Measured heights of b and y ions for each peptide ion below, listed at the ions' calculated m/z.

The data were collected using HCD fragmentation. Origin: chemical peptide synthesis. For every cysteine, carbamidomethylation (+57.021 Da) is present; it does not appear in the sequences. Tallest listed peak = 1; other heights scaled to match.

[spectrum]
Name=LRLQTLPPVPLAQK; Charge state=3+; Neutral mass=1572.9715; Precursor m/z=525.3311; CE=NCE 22
M/Z I label
425.263 1.000 y8++
725.467 0.570 b6
849.519 0.400 y8
612.383 0.190 b5
752.466 0.190 y7
556.345 0.150 y5
411.763 0.080 b7++
363.237 0.070 b6++
278.676 0.040 y5++
306.695 0.040 b5++
460.290 0.030 b8++
509.824 0.030 b9++
511.335 0.020 b4
1018.641 0.020 b9
376.737 0.010 y7++
655.414 0.010 y6

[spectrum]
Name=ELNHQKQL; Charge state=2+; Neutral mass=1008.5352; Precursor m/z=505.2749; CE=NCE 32
M/Z I label
243.134 1.000 b2
439.728 0.986 b7++
750.389 0.863 b6
622.294 0.616 b5
384.212 0.603 y6++
375.698 0.521 b6++
767.416 0.466 y6
494.236 0.411 b4
653.373 0.411 y5
132.102 0.370 y1
388.255 0.274 y3
260.160 0.233 y2
327.190 0.219 y5++

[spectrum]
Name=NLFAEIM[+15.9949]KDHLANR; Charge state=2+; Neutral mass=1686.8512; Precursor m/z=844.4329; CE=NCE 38
M/Z I label
610.342 1.000 y5
375.203 0.550 b3
228.134 0.540 b2
175.119 0.380 y1
725.369 0.320 y6
853.464 0.250 y7
360.199 0.240 y3
473.283 0.150 y4
446.240 0.110 b4
1113.583 0.080 y9
557.295 0.060 y9++
575.282 0.060 b5
1000.499 0.060 y8
1242.626 0.060 y10
289.162 0.050 y2

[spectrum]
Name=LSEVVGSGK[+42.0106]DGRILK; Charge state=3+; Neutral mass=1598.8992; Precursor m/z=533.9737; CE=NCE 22
M/Z I label
700.399 1.000 y13++
743.915 0.880 y14++
586.343 0.570 y11++
536.809 0.450 y10++
635.878 0.430 y12++
201.123 0.190 b2
528.303 0.130 b5
429.234 0.080 b4
330.166 0.070 b3
508.298 0.040 y9++
464.782 0.030 y8++

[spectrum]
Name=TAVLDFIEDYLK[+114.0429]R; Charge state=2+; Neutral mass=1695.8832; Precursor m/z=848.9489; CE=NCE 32
M/Z I label
937.474 1.000 y6
1312.653 0.840 y9
272.160 0.700 b3
1050.558 0.690 y7
173.092 0.630 b2
1197.626 0.590 y8
1425.737 0.440 y10
693.404 0.360 y4
808.431 0.360 y5
175.119 0.140 y1
500.271 0.140 b5
417.257 0.120 y2
647.340 0.120 b6
530.341 0.100 y3
385.245 0.080 b4
1524.806 0.060 y11
713.372 0.050 y10++
599.317 0.030 y8++
525.783 0.020 y7++
656.830 0.020 y9++
760.424 0.020 b7
762.906 0.020 y11++

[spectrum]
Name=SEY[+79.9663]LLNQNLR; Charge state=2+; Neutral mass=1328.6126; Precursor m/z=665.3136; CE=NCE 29
M/Z I label
644.347 1.000 y5
460.112 0.920 b3
757.432 0.810 y6
1113.545 0.540 y8
870.516 0.530 y7
573.196 0.460 b4
217.082 0.350 b2
530.305 0.280 y4
175.119 0.220 y1
402.246 0.180 y3
288.203 0.080 y2
686.280 0.080 b5
557.276 0.030 y8++
928.381 0.030 b7

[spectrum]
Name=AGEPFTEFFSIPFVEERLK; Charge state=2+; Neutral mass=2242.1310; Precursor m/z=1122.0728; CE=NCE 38
M/Z I label
1017.573 1.000 y8
1217.689 0.290 y10
1364.757 0.230 y11
545.341 0.180 y4
1511.826 0.180 y12
1130.657 0.120 y9
416.298 0.100 y3
674.383 0.090 y5
258.108 0.050 b3
603.277 0.050 b6
773.452 0.050 y6
1640.868 0.050 y13
129.066 0.040 b2
502.230 0.040 b5
732.320 0.040 b7
920.520 0.040 y7
1741.916 0.040 y14
355.161 0.030 b4
871.462 0.030 y14++
756.417 0.020 y12++
879.388 0.010 b8

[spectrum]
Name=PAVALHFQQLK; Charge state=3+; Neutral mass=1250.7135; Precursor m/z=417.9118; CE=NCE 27
M/Z I label
577.838 1.000 y10++
542.319 0.660 y9++
663.382 0.630 y5
400.724 0.510 y6++
492.785 0.430 y8++
169.097 0.360 b2
800.441 0.340 y6
147.113 0.260 y1
339.203 0.250 b4
295.176 0.240 b6++
457.266 0.210 y7++
496.769 0.170 b9++
452.287 0.160 b5
516.314 0.150 y4
432.740 0.130 b8++
984.562 0.130 y8
268.166 0.120 b3
260.197 0.100 y2
913.525 0.090 y7
388.255 0.070 y3
589.346 0.070 b6
864.473 0.060 b8
992.531 0.050 b9
332.195 0.030 y5++
368.711 0.030 b7++
736.414 0.030 b7

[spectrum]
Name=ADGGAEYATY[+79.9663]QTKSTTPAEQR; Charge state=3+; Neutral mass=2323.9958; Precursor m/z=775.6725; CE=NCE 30
M/Z I label
912.912 1.000 y15++
831.380 0.970 y14++
795.862 0.520 y13++
600.310 0.480 y5
977.433 0.450 y16++
889.437 0.410 y8
301.114 0.230 b4
745.338 0.200 y12++
701.358 0.190 y6
802.405 0.180 y7
1012.952 0.170 y17++
187.071 0.160 b2
1069.973 0.160 y19++
303.178 0.140 y2
372.151 0.120 b5
501.194 0.120 b6
1041.462 0.100 y18++
1017.532 0.090 y9
244.093 0.080 b3
664.257 0.080 b7
1118.580 0.080 y10
300.659 0.050 y5++
1127.487 0.050 y20++
1246.639 0.050 y11
175.119 0.040 y1
623.823 0.040 y11++
509.270 0.030 y9++
735.294 0.030 b8
432.220 0.020 y3
503.257 0.020 y4
559.794 0.020 y10++
836.342 0.020 b9
351.182 0.010 y6++

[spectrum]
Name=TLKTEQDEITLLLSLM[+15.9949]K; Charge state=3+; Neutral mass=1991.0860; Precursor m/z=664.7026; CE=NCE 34
M/Z I label
607.348 1.000 y5
494.264 0.980 y4
720.432 0.880 y6
945.452 0.740 b8
215.139 0.700 b2
294.148 0.580 y2
934.564 0.470 y8
833.516 0.380 y7
816.410 0.350 b7
580.296 0.330 b10++
407.232 0.300 y3
147.113 0.280 y1
473.230 0.250 b8++
701.383 0.210 b6
1058.536 0.210 b9
343.234 0.200 b3
1159.584 0.170 b10
573.324 0.120 b5
408.709 0.100 b7++
1272.668 0.100 b11
444.282 0.090 b4
636.838 0.070 b11++
1047.648 0.070 y9
529.772 0.050 b9++
889.484 0.050 y15++
1385.752 0.040 b12
646.363 0.030 y11++

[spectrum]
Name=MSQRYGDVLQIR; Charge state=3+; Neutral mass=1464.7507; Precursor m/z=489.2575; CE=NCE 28
M/Z I label
667.862 1.000 y11++
624.346 0.340 y10++
529.346 0.240 y4
416.262 0.180 y3
838.351 0.130 b7
628.414 0.070 y5
937.420 0.060 b8
175.119 0.050 y1
288.203 0.050 y2
560.317 0.050 y9++
219.080 0.020 b2
419.679 0.020 b7++
963.526 0.020 y8
265.176 0.010 y4++

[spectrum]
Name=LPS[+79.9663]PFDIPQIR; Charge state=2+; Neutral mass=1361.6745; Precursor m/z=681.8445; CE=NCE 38
M/Z I label
513.314 1.000 y4
626.398 0.800 y5
741.425 0.610 y6
985.547 0.590 y8
888.494 0.310 y7
175.119 0.210 y1
211.144 0.180 b2
378.142 0.150 b3
493.277 0.120 y8++
625.302 0.050 y10++
416.262 0.040 y3
288.203 0.030 y2
737.291 0.030 b6